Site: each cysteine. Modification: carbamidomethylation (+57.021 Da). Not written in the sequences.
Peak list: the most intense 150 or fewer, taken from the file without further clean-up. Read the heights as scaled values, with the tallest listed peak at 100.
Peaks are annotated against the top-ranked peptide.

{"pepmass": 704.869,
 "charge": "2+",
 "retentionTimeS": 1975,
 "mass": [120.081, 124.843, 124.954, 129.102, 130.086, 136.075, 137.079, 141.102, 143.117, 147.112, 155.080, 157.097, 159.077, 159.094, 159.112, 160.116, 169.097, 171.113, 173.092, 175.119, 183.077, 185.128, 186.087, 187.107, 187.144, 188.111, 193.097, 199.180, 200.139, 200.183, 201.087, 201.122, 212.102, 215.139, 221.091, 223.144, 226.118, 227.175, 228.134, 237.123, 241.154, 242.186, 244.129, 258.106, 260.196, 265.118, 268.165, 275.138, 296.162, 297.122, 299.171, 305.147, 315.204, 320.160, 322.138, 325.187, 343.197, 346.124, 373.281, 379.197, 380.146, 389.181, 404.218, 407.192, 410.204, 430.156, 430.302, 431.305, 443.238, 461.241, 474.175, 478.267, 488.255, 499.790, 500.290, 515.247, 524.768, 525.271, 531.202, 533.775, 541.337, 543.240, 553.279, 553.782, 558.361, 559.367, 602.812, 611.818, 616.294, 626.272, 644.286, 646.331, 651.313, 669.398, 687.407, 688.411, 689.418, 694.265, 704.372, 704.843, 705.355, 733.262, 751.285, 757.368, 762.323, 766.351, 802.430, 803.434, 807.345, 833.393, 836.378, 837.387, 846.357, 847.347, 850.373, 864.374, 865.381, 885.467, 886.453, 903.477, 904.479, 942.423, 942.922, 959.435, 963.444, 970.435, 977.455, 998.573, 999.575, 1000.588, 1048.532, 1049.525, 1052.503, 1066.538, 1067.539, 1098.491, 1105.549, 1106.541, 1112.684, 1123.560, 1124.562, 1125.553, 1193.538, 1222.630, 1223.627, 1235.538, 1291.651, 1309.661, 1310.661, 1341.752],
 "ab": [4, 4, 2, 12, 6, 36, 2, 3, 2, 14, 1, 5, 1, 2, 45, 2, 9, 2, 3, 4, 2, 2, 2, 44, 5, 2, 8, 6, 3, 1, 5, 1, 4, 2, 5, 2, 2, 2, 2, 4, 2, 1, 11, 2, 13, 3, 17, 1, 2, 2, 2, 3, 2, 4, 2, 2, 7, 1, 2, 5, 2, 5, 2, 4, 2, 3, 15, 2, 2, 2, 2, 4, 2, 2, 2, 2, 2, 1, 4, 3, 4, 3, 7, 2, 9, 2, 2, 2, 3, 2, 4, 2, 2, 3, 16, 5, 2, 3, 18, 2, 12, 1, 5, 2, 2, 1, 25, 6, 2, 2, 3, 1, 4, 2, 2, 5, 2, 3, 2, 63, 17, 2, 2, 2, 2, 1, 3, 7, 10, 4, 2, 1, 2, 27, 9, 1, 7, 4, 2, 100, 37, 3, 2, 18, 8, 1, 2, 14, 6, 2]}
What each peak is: y1 = 147.11, y2 = 260.20, y3 = 373.28, y4 = 430.30, y5 = 558.36, y6 = 687.41, y7 = 802.43, y8 = 903.48, y9 = 1066.54, y9²⁺ = 533.78, y10 = 1123.56, y11 = 1222.63, y11²⁺ = 611.82, y12 = 1309.66, b2 = 187.11, b4 = 343.20, y1-H2O = 129.10, y1-NH3 = 130.09, y2-H2O = 242.19, y5-NH3 = 541.34, y8-H2O = 885.47, y8-NH3 = 886.45, y8-H2O²⁺ = 443.24, y9-H2O = 1048.53, y9-H2O²⁺ = 524.77, y10-H2O = 1105.55, y10-H2O²⁺ = 553.28, y11-H2O²⁺ = 602.81, y12-H2O = 1291.65, y12-H2O²⁺ = 646.33, b2-H2O = 169.10, b3-H2O = 268.17, b4-H2O = 325.19, b5-H2O = 488.26, a2 = 159.11, a4 = 315.20, GI-CO internal = 143.12, VG internal = 157.10, GI internal = 171.11, QG internal = 186.09, GY-CO internal = 193.10, II-CO internal = 199.18, GY internal = 221.09, SVG-H2O internal = 226.12, II internal = 227.18, YT-CO internal = 237.12, SVG internal = 244.13, Q(deam)Q internal = 258.11, YT internal = 265.12, QGI internal = 299.17, VGY internal = 320.16, GYT internal = 322.14, TDQ(deam) internal = 346.12, YTD internal = 380.15, SVGY internal = 407.19, DQ(deam)QG internal = 430.16, imm. Y = 136.08, imm. Y M+1 = 137.08, a2 M+1 = 160.12, b2 M+1 = 188.11, II-CO internal M+1 = 200.18, y4 M+1 = 431.31, y9-H2O²⁺ M+1 = 525.27, y10-H2O²⁺ M+1 = 553.78, y5 M+1 = 559.37, y6 M+1 = 688.41, y6 M+2 = 689.42, y7 M+1 = 803.43, y8 M+1 = 904.48, y9 M+1 = 1067.54, y10 M+1 = 1124.56, y11 M+1 = 1223.63, y12 M+1 = 1310.66
Top hit: VSVGYTDQ(deam)QGIIK - 0.98
Formula: C62H101N15O22; Monoisotopic mass: 1407.7246 Da; Matched intensity: 76%; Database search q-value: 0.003; Observed mass: 1407.723 Da

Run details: Protein cleavage by trypsin. MS2 spectra: HCD, acquired on Q Exactive HF.